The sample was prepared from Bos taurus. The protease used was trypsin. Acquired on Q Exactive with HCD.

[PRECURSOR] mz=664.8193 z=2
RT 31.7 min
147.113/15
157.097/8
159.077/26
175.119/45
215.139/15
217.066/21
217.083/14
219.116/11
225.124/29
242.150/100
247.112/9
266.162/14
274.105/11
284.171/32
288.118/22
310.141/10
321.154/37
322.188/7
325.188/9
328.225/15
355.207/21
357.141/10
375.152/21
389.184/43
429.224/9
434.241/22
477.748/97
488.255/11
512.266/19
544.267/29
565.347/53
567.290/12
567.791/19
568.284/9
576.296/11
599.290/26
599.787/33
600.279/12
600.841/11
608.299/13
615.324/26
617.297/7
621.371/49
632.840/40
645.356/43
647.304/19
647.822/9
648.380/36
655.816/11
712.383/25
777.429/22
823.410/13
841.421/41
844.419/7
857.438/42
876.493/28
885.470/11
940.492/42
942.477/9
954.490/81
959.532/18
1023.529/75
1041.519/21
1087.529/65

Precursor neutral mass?
Computed: 1327.624 Da. Method: (m/z − 1.00728) × 2.

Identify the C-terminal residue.
K = lysine.

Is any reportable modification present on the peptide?
The answer is no.

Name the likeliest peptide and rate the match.
1. TGESPPDPINSSK 99%

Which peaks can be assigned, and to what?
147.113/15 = y1
157.097/8 = ?
159.077/26 = b2
175.119/45 = ?
215.139/15 = ?
217.066/21 = ?
217.083/14 = ?
219.116/11 = ?
225.124/29 = ?
242.150/100 = ?
247.112/9 = ?
266.162/14 = ?
274.105/11 = int GES
284.171/32 = ?
288.118/22 = b3
310.141/10 = int PPD
321.154/37 = ?
322.188/7 = ?
325.188/9 = int PIN
328.225/15 = ?
355.207/21 = ?
357.141/10 = b4-18
375.152/21 = b4
389.184/43 = ?
429.224/9 = y8(2+)
434.241/22 = ?
477.748/97 = y9(2+)
488.255/11 = ?
512.266/19 = ?
544.267/29 = ?
565.347/53 = ?
567.290/12 = ?
567.791/19 = ?
568.284/9 = ?
576.296/11 = ?
599.290/26 = ?
599.787/33 = ?
600.279/12 = ?
600.841/11 = ?
608.299/13 = ?
615.324/26 = ?
617.297/7 = ?
621.371/49 = ?
632.840/40 = ?
645.356/43 = y6
647.304/19 = ?
647.822/9 = ?
648.380/36 = ?
655.816/11 = precursor-18(2+)
712.383/25 = ?
777.429/22 = ?
823.410/13 = ?
841.421/41 = ?
844.419/7 = ?
857.438/42 = y8
876.493/28 = ?
885.470/11 = ?
940.492/42 = ?
942.477/9 = ?
954.490/81 = y9
959.532/18 = ?
1023.529/75 = ?
1041.519/21 = y10
1087.529/65 = ?

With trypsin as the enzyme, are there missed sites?
It has none.

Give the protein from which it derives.
DNA polymerase iota (POLI, Q4VE16), residues 509 to 521.

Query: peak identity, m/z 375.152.
You are looking at b4 at m/z 375.152, which corresponds to the first 4 residues (TGES), charge 1+.